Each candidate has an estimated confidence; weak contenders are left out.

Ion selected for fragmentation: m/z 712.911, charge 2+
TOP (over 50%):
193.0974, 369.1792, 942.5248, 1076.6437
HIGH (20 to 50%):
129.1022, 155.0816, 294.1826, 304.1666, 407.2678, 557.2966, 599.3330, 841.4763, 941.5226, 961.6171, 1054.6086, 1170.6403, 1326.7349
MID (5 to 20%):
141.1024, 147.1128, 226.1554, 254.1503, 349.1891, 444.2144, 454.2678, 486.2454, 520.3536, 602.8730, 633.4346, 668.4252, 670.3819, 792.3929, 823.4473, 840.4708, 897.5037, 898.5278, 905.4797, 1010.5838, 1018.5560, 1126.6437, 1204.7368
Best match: [+57.0215]-YKDTNLLILFK [0.80]
Fragment ions:
m/z 147.1128: y1
m/z 294.1826: y2
m/z 407.2678: y3
m/z 520.3536: y4
m/z 633.4346: y5
m/z 961.6171: y8
m/z 1076.6437: y9
m/z 1204.7368: y10
m/z 602.8730: y10^2
m/z 349.1891: b2
m/z 792.3929: b6
m/z 905.4797: b7
m/z 1018.5560: b8
m/z 129.1022: y1-H2O
m/z 193.0974: a1
m/z 444.2144: internal DTNL

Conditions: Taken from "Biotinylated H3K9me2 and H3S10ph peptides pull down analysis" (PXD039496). Sampled organism(s): Mus musculus. Conditions of this sample: strain: EGFP-SSC cell line; material: spermatogonial stem cell lysate; treatment: H3K9me2 peptide bait; time: 48 h differentiation co-culture; extract: biotin-streptavidin peptide pull-down, on-bead digest. Proteins were subjected to digestion with trypsin. The mass spectrometer used for acquisition was Orbitrap Fusion Lumos. Charge deconvolution was applied to those fragments whose charge was readable.